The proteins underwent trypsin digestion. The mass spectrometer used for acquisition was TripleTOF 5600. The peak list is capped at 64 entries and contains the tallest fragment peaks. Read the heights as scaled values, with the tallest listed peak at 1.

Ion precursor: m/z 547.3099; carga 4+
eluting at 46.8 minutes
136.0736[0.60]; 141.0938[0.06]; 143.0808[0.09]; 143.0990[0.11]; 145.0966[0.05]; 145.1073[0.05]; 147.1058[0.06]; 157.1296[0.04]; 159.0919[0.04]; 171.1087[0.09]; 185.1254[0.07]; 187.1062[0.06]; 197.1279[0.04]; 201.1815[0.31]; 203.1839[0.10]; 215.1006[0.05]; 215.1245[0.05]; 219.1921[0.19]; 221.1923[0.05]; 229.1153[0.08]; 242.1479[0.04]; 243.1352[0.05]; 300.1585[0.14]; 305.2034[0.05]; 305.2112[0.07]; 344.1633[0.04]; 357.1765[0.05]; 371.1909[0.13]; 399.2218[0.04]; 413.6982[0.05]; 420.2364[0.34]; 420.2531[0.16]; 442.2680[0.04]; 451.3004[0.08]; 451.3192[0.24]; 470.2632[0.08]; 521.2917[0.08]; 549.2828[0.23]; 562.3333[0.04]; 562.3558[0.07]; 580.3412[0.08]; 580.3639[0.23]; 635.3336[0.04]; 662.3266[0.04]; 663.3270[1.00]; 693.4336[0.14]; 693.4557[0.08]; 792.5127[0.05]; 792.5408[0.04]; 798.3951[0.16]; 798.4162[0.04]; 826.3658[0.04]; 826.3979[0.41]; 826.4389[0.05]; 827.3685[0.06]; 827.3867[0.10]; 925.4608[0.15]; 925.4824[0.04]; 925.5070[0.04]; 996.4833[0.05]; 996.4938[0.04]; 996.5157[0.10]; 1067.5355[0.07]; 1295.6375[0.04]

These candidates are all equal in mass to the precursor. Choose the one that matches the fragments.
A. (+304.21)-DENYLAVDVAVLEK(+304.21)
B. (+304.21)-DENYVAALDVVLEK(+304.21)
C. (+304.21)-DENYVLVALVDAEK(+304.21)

B, i.e. (+304.21)-DENYVAALDVVLEK(+304.21).

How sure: high, 99%
Annotated peaks:
136.07,imm Y
143.08,internal AA
243.14,internal LE
300.16,internal ALD
305.21,intact tag
371.19,internal AALD
399.22,internal ALDV
420.24,b(1)
451.32,y(1)
521.29,a(2)
549.28,b(2)
562.36,y(2)-18
580.36,y(2)
635.33,a(3)
663.33,b(3)
693.46,y(3)
792.51,y(4)
798.40,a(4)
826.40,b(4)
925.46,b(5)
996.49,b(6)
1067.54,b(7)
1295.64,b(9)